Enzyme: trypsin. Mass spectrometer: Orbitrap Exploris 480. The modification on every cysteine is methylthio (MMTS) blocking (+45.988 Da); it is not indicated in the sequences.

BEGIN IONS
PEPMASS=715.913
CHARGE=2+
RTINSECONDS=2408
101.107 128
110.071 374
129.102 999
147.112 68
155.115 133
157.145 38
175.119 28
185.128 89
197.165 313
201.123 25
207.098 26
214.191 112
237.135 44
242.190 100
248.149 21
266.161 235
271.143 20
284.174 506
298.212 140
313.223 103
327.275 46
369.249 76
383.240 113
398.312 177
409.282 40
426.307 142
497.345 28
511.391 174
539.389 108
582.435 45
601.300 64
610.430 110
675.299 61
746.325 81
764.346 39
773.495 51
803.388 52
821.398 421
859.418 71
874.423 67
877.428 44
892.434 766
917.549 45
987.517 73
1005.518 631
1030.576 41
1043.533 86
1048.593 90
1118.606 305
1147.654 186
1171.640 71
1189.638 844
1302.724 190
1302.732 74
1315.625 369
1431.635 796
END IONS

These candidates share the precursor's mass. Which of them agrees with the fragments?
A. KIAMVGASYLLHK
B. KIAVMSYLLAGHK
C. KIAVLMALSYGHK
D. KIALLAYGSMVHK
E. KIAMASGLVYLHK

It is D, KIALLAYGSMVHK. Matched fragment ions of the b and y series: 8 for A, 8 for B, 8 for C, 18 for D and 8 for E.

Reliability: 99%
Explained peaks: 101.107: a1, 110.071: immonium H, 129.102: y1-H2O, 147.112: y1, 185.128: internal IA, 214.191: a2, 237.135: internal VH, 242.190: b2, 266.161: y2-H2O, 284.174: y2, 298.212: internal IAL, 313.223: b3, 369.249: internal ALLA, 383.240: y3, 398.312: a4, 409.282: b4-NH3, 426.307: b4, 539.389: b5, 582.435: a6, 610.430: b6, 773.495: b7, 803.388: y7-H2O, 821.398: y7, 874.423: y8-H2O, 892.434: y8, 917.549: b9, 987.517: y9-H2O, 1005.518: y9, 1030.576: b10-H2O, 1048.593: b10, 1118.606: y10, 1147.654: b11, 1171.640: y11-H2O, 1189.638: y11, 1302.724: y12